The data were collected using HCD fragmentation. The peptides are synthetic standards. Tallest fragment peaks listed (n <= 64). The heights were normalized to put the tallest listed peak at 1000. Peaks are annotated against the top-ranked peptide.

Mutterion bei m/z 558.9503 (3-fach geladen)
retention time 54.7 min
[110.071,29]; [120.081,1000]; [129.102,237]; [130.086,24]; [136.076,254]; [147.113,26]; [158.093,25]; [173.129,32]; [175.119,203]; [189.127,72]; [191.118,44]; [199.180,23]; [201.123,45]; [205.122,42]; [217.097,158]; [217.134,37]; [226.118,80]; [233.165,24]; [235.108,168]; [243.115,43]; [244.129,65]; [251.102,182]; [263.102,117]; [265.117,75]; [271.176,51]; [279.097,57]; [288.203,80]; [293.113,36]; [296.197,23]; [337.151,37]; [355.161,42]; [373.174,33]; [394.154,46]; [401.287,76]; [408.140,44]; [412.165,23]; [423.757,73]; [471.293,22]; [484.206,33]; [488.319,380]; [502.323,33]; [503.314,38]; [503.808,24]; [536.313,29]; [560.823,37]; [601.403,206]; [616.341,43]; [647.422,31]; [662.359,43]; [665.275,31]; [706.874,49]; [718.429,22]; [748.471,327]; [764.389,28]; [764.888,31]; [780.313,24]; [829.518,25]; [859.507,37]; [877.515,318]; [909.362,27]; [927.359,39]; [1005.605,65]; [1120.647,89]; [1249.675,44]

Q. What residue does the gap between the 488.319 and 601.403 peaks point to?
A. Subtraction gives 113.084, which matches the residue mass of leucine or isoleucine (L/I) (113.084).

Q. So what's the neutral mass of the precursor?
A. The neutral mass is 1673.829 Da, from (m/z − 1.00728) × 3.

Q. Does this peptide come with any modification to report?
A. No, none to report.

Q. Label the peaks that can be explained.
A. 175.119 (y(1) +R), 288.203 (y(2) +L), 401.287 (y(3) +L), 488.319 (y(4) +S), 601.403 (y(5) +L), 748.471 (y(6) +F), 877.515 (y(7) +E), 1005.605 (y(8) +K), 503.314 (y(8)++), 560.823 (y(9)++ +D), 1249.675 (y(10) +E), 706.874 (y(11)++ +Y), 764.389 (y(12)++ +D), 263.102 (b(2) +FD), 158.093 (y(1)-NH3), 271.176 (y(2)-NH3), 471.293 (y(4)-NH3), 859.507 (y(7)-H2O), 616.341 (y(10)-H2O++), 780.313 (b(6)-H2O), 909.362 (b(7)-H2O), 235.108 (a(2)), 173.129 (LS-CO internal), 201.123 (LS internal), 244.129 (DK internal), 251.102 (DY-CO internal), 265.117 (YE-CO internal), 279.097 (DY internal), 293.113 (YE internal), 355.161 (EDK-H2O internal), 373.174 (EDK internal), 408.140 (DYE internal), 120.081 (imm. F), 136.076 (imm. Y), 764.888 (y(12)++ 13C)

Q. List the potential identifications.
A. FDYEDKEFLSLLR
Est. probability: 99%
Other contenders: none

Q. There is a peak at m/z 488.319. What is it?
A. You are looking at y(4) at m/z 488.319, which corresponds to the last 4 residues (SLLR), charge 1+.

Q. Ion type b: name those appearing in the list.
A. b2.